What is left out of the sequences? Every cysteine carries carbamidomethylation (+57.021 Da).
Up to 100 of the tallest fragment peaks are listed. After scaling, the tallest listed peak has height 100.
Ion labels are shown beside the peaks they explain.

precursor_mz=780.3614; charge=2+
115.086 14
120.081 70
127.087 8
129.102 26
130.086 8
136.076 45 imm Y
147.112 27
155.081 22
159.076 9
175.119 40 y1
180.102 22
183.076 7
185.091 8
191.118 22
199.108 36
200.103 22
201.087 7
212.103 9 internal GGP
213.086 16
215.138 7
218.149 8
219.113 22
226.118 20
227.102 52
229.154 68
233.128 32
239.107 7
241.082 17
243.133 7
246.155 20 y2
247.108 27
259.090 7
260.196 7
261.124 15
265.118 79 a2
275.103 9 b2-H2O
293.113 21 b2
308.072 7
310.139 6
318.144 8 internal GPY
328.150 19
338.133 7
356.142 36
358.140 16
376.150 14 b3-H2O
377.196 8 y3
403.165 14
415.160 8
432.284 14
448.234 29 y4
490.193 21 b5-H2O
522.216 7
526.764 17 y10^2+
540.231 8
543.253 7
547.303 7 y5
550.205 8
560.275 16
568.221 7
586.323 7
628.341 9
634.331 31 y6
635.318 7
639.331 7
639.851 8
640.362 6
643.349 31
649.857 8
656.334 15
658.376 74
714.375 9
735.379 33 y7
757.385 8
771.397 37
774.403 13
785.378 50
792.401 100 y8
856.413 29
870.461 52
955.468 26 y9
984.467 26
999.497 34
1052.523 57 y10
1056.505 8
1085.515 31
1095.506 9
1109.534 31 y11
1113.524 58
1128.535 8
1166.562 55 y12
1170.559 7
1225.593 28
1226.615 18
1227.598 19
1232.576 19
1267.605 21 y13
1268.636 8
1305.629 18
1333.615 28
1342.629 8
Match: EYTGGPYGTSVAMAR [99%]
Mods: none
Protein: Uncharacterized protein (PANT1444_LOCUS18593, A0A7S0HZF2)
Location: 59-73
Protein's organism: Phaeocystis antarctica
Measured neutral mass: 1558.708 Da
Stretches of unproven order: E1-Y2

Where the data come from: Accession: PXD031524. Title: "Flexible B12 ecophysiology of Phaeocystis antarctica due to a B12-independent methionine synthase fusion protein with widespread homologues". Material from Phaeocystis antarctica was analysed. Digest: trypsin. What were the spectra measured on? Q Exactive.